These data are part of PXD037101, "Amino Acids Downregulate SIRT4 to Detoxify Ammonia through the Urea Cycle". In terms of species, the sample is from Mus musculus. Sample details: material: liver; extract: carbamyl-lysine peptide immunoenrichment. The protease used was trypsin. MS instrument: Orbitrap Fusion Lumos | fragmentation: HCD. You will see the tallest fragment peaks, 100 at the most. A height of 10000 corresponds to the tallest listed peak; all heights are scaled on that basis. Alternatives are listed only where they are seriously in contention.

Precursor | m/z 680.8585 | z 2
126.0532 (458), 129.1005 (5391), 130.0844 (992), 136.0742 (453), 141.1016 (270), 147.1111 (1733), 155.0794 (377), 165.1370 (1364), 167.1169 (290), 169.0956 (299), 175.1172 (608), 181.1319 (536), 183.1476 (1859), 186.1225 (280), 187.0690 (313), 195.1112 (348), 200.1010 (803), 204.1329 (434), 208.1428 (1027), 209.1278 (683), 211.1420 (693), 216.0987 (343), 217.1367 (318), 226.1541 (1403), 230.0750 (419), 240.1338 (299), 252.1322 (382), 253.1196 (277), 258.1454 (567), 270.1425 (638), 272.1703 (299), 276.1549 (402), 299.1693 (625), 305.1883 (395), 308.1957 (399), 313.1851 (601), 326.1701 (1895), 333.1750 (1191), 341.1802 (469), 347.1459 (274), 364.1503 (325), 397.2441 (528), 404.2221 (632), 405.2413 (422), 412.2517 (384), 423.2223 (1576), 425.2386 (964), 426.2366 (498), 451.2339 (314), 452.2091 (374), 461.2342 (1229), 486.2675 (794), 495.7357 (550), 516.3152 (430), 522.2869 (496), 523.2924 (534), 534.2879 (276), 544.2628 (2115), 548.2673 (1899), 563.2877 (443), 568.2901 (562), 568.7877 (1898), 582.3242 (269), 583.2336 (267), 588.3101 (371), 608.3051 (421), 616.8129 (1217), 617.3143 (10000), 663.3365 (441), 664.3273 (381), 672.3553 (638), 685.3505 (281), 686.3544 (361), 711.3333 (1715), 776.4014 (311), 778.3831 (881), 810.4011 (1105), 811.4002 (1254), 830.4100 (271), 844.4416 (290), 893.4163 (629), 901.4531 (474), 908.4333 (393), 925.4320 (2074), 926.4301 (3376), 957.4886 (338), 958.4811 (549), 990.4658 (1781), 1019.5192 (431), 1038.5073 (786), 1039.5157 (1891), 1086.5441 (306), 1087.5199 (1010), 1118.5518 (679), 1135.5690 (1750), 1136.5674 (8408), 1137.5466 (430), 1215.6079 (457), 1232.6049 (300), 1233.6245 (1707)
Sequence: KPPIDVYSGAGEK (confidence 99%)
Modified residues: none; Chemical formula: C61H97N15O20; Mass error: -0.7 ppm; Matched intensity: 36%; Cleavages seen: 12 of 12; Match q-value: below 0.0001; From protein: Bile salt export pump (Abcb11, Q9QY30); Protein positions: 1058-1070; Observed mass: 1359.702 Da; Order not shown by the fragments: none
Identified fragments: 129.10 y1-H2O, 130.08 y1-NH3, 136.07 Y immonium, 147.11 y1, 208.14 b2-H2O, 209.13 b2-NH3, 216.10 int(SGA), 226.15 b2, 258.15 y2-H2O, 276.15 y2, 308.20 int(PPI), 326.17 int(PID), 333.18 y3, 423.22 int(PPID), 425.24 int(PIDV), 461.23 y5, 534.29 b5-NH3, 548.27 y6, 568.29 y11 2+, 608.31 y12-NH3 2+, 616.81 y12 2+, 672.36 p-NH3 2+, 685.35 int(PPIDVY), 711.33 y7, 810.40 y8, 925.43 y9, 957.49 b9, 1038.51 y10, 1118.55 y11-NH3, 1135.57 y11, 1215.61 y12-NH3, 1232.60 y12